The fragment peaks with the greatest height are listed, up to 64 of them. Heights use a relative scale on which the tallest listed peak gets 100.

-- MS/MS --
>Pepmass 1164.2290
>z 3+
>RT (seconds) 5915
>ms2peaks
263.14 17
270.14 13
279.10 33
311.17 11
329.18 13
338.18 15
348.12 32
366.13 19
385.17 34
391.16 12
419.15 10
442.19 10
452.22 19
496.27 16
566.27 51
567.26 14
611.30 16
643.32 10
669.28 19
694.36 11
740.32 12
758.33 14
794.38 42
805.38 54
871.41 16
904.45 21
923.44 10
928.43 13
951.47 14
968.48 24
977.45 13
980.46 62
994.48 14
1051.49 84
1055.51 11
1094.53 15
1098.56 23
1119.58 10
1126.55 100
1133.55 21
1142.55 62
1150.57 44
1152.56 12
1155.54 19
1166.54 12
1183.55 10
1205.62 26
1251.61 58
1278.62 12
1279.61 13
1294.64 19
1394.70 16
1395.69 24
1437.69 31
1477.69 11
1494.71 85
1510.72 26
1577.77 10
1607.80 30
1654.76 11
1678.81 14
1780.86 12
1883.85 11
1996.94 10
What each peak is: 338.18 [y2], 452.22 [y3], 566.27 [y4], 794.38 [y5], 980.46 [y6], 1051.49 [y7], 1150.57 [y8], 1251.61 [y9], 1437.69 [y10], 1494.71 [y11], 1607.80 [y12], 263.14 [b2], 968.48 [b8], 1055.51 [b9], 1126.55 [b10], 1294.64 [b12], 1395.69 [b13], 1510.72 [b14], 1654.76 [b16], 1996.94 [b20], 1477.69 [y11-NH3], 1098.56 [a10], 270.14 [PAT internal], 279.10 [YD internal], 348.12 [YDS-H2O internal], 366.13 [YDS internal], 385.17 [PATD internal], 442.19 [PATDG internal]
ID: YVLTGRYDSAPATDGSGTALGWTVAWK(+100.02)NNYR
P(correct): 90%
Formula: C156H228N42O50
Monoisotopic mass: 3489.6589 Da
Protein match: Streptavidin (P22629)
Residues: 78-108
Measured neutral mass: 3489.665 Da
Order taken from the database: Y1-V2, L3-D8, P11-A12, G15-S16, G17-A19, Y30-R31

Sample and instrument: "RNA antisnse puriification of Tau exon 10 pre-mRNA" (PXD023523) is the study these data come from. Taxonomy: Homo sapiens. Conditions of this sample: strain: SH-SY5Y; material: cells; genotype: stably expressing Tau minigene; treatment: GAPDH mRNA probe pull-down (control); extract: RNA antisense purification after UV crosslinking. Proteins were subjected to digestion with trypsin. Data were collected with HCD fragmentation on Q Exactive HF.